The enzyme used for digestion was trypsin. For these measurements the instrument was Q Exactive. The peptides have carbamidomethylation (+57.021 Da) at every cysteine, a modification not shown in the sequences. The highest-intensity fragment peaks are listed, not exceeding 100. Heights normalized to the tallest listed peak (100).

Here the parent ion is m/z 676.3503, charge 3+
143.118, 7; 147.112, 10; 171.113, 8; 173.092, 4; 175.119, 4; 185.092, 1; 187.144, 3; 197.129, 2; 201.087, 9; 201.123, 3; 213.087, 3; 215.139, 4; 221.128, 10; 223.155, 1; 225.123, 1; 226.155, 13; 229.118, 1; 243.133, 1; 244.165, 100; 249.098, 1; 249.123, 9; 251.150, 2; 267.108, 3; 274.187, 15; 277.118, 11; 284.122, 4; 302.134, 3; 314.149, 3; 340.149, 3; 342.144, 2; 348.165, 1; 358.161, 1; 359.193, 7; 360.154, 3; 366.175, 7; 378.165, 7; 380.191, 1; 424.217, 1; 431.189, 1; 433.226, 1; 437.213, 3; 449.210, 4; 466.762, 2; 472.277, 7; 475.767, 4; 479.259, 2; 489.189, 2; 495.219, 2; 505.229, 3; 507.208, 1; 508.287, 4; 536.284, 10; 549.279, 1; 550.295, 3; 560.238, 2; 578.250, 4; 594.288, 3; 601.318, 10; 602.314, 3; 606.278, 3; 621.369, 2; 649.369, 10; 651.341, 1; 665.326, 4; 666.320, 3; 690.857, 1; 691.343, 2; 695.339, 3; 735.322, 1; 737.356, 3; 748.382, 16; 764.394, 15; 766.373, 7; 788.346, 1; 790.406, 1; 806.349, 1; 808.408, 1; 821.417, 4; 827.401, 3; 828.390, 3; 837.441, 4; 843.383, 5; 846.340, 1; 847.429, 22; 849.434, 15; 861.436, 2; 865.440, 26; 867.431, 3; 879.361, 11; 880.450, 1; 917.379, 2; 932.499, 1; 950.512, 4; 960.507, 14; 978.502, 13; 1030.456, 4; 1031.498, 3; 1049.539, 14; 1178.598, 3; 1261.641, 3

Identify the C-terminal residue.
K (lysine).

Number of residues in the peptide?
The peptide has 18 residues.

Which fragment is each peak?
147.112,y1
244.165,y2
359.193,y3
472.277,y4
601.318,y5
748.382,y6
849.434,y7
171.113,b2
536.284,b5
649.369,b6
764.394,b7
865.440,b8
433.226,b8^2
1178.598,b11
226.155,y2-H2O
1031.498,y9-H2O
847.429,b8-H2O
424.217,b8-H2O^2
960.507,b9-H2O
1261.641,b12-H2O
143.118,a2
508.287,a5
621.369,a6
837.441,a8
173.092,internal AE-CO
185.092,internal DP-CO
187.144,internal TI-CO
197.129,internal TI-H2O
201.087,internal AE
201.123,internal VE-CO
213.087,internal DP
215.139,internal TI
221.128,internal TF-CO
223.155,internal HL-CO
225.123,internal EI-H2O
229.118,internal VE
243.133,internal EI
249.098,internal EH-H2O
249.123,internal TF
251.150,internal HL
267.108,internal EH
277.118,internal FE
284.122,internal AET-H2O
302.134,internal AET
340.149,internal EID-H2O
348.165,internal VEH-H2O
358.161,internal EID
360.154,internal ETF-H2O
366.175,internal VEH
378.165,internal ETF
380.191,internal EHL
437.213,internal AVEH
479.259,internal VEHL
495.219,internal EHLD
505.229,internal FEID
507.208,internal ETFE

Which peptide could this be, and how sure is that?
{"VAVEHLDTIAETFEIDPK": 0.99}

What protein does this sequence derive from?
T-complex protein 1 subunit epsilon (DPMN_078867, A0A9D3YRZ6), residues 143 to 160.